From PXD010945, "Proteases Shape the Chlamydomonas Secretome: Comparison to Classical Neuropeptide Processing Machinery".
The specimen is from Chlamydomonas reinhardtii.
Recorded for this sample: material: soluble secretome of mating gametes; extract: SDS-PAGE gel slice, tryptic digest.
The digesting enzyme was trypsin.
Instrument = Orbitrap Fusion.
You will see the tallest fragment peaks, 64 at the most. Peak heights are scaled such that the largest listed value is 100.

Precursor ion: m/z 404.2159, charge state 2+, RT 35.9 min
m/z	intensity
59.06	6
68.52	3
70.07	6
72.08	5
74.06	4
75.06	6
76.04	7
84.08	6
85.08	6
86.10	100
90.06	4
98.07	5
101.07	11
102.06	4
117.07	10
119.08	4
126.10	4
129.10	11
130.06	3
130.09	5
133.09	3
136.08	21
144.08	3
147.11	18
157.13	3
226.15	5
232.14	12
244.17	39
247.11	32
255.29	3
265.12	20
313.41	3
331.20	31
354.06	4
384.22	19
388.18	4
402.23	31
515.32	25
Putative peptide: EYLASPK - 99%
Molecular formula: C37H58N8O12 | Bond coverage: 5 of 6 | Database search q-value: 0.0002 | Measured neutral mass: 806.417 Da | Order not shown by the fragments: E1-Y2
Peak annotations:
59.06	6	n/a
68.52	3	n/a
70.07	6	imm. P
72.08	5	n/a
74.06	4	n/a
75.06	6	n/a
76.04	7	n/a
84.08	6	imm. K-NH3
85.08	6	n/a
86.10	100	imm. L/I
90.06	4	n/a
98.07	5	n/a
101.07	11	n/a
102.06	4	a1
117.07	10	n/a
119.08	4	n/a
126.10	4	n/a
129.10	11	y1-H2O
130.06	3	n/a
130.09	5	y1-NH3
133.09	3	n/a
136.08	21	imm. Y
144.08	3	n/a
147.11	18	y1
157.13	3	n/a
226.15	5	y2-H2O
232.14	12	n/a
244.17	39	y2
247.11	32	n/a
255.29	3	n/a
265.12	20	a2
313.41	3	n/a
331.20	31	y3
354.06	4	n/a
384.22	19	y4-H2O
388.18	4	b3-H2O
402.23	31	y4
515.32	25	y5